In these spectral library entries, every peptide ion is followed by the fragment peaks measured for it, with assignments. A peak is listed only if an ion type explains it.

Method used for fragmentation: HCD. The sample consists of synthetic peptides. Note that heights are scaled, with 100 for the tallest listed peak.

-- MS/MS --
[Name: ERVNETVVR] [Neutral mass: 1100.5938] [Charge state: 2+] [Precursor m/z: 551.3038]
       M/Z  rel. int.      label
   158.092          3     y1-NH3
   175.119         26         y1
   257.161          5     y2-NH3
   269.124          5     b2-NH3
   274.186          3         y2
   286.150          4         b2
   474.305         11         y4
   486.784         62       y8++
   542.301        100 precursor-H2O++
   628.308          7         b5
   717.391          7         y6
   729.352          3         b6
   816.460         13         y7
   828.426         11         b7
   899.493          4         a8
   927.490         16         b8
Confidence: 0.99

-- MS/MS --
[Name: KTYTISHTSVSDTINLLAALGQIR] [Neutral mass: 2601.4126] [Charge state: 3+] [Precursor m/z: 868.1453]
       M/Z  rel. int.      label
   175.119          8         y1
   288.203          8         y2
   416.262          9         y3
   473.283         54         y4
   586.368         30         y5
   657.405         59         y6
   660.824          9      b12++
   702.342         16  b13-H2O++
   711.349         23      b13++
   728.442        100         y7
   759.379         13  b14-NH3++
   767.891         26      b14++
   816.404          9  b15-NH3++
   824.914         47      b15++
   841.527         63         y8
   862.136         12 precursor-H2O+++
   862.465         32 precursor-NH3+++
   872.447         12  b16-H2O++
   872.948         16  b16-NH3++
   881.455         77      b16++
   929.489         15  b17-NH3++
   937.998         47      b17++
   954.615         14         y9
   973.518         33      b18++
  1009.034         27      b19++
  1065.581         18      b20++
  1068.654         34        y10
Confidence: 0.99